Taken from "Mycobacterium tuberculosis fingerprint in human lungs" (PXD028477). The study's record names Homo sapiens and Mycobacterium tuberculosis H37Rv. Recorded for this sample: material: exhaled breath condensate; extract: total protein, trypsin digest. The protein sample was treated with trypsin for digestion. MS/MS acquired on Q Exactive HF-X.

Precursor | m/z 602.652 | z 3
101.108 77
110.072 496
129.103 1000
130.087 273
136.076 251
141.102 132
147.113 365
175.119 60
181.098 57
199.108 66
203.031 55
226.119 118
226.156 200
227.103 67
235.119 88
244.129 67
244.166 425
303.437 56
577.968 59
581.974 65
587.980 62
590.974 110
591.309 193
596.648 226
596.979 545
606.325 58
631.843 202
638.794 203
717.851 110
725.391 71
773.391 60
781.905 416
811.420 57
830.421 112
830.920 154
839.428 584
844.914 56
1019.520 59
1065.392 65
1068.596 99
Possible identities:
1. KDNSVH(+57.02)WERPQKPK	0.85
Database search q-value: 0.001; Taxon: Homo sapiens; Measured neutral mass: 1804.934 Da
Fragment annotation: 101.108 a1+, 110.072 imm. H, 129.103 y1-H2O+, 130.087 y1-NH3+, 147.113 y1+, 226.119 b2-H2O+, 226.156 y2-H2O+, 227.103 b2-NH3+, 244.129 b2+, 244.166 y2+, 596.648 precursor-H2O+++, 596.979 precursor-NH3+++, 631.843 y9++, 717.851 b11++, 830.421 b13++, 830.920 y13-NH3++, 839.428 y13++, 1068.596 y8+